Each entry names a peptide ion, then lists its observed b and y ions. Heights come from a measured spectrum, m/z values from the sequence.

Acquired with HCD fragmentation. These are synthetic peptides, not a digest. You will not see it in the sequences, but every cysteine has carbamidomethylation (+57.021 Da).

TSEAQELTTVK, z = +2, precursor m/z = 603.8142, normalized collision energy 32
147.113; 21 = y1 | 189.087; 65 = b2 | 246.181; 14 = y2 |
318.130; 23 = b3 | 347.229; 29 = y3 | 389.167; 11 = b4 |
409.735; 2 = y7^2 | 445.253; 3 = y8^2 | 448.277; 48 = y4 |
517.225; 3 = b5 | 561.361; 37 = y5 | 646.268; 3 = b6 |
690.403; 65 = y6 | 759.352; 2 = b7 | 818.462; 58 = y7 |
889.499; 100 = y8 | 1018.542; 58 = y9 | 1105.573; 14 = y10

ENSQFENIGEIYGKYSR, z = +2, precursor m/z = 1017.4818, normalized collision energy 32
175.119; 10 = y1 | 244.093; 12 = b2 | 262.151; 14 = y2 |
331.125; 7 = b3 | 425.214; 32 = y3 | 459.183; 8 = b4 |
553.309; 6 = y4 | 593.317; 4 = y10^2 | 606.252; 12 = b5 |
610.331; 33 = y5 | 650.338; 3 = y11^2 | 714.859; 2 = y12^2 |
735.294; 5 = b6 | 773.394; 40 = y6 | 788.394; 7 = y13^2 |
849.337; 5 = b7 | 852.423; 5 = y14^2 | 886.478; 25 = y7 |
895.939; 13 = y15^2 | 952.961; 5 = y16^2 | 962.421; 9 = b8 |
1015.521; 12 = y8 | 1072.542; 100 = y9 | 1148.485; 1 = b10 |
1185.626; 20 = y10 | 1299.669; 28 = y11 | 1428.712; 20 = y12 |
1575.780; 12 = y13

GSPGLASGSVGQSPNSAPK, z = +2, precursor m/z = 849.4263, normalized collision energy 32
145.061; 1 = b2 | 147.113; 4 = y1 | 242.114; 4 = b3 |
244.166; 57 = y2 | 299.135; 21 = b4 | 315.203; 9 = y3 |
402.235; 7 = y4 | 412.219; 18 = b5 | 483.256; 17 = b6 |
570.288; 12 = b7 | 613.330; 47 = y6 | 627.310; 3 = b8 |
700.362; 40 = y7 | 714.342; 2 = b9 | 777.400; 100 = y17^2 |
813.410; 4 = b10 | 828.421; 10 = y8 | 870.432; 2 = b11 |
885.442; 75 = y9 | 984.511; 23 = y10 | 998.490; 2 = b12 |
1071.543; 23 = y11 | 1085.522; 2 = b13 | 1128.564; 43 = y12 |
1215.596; 78 = y13 | 1286.634; 61 = y14 | 1399.718; 4 = y15 |
1454.687; 1 = b17 | 1456.739; 6 = y16 | 1553.792; 1 = y17

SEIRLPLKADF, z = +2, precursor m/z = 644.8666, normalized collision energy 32
166.086; 32 = y1 | 217.082; 15 = b2 | 281.113; 17 = y2 |
300.179; 3 = b5^2 | 348.706; 4 = b6^2 | 352.150; 4 = y3 |
469.295; 5 = b8^2 | 480.245; 16 = y4 | 486.267; 17 = b4 |
504.814; 59 = b9^2 | 536.829; 19 = y9^2 | 562.327; 64 = b10^2 |
599.351; 32 = b5 | 690.382; 10 = y6 | 696.404; 4 = b6 |
809.488; 100 = b7 | 937.583; 40 = b8 | 959.567; 3 = y8 |
1008.620; 7 = b9 | 1072.651; 4 = y9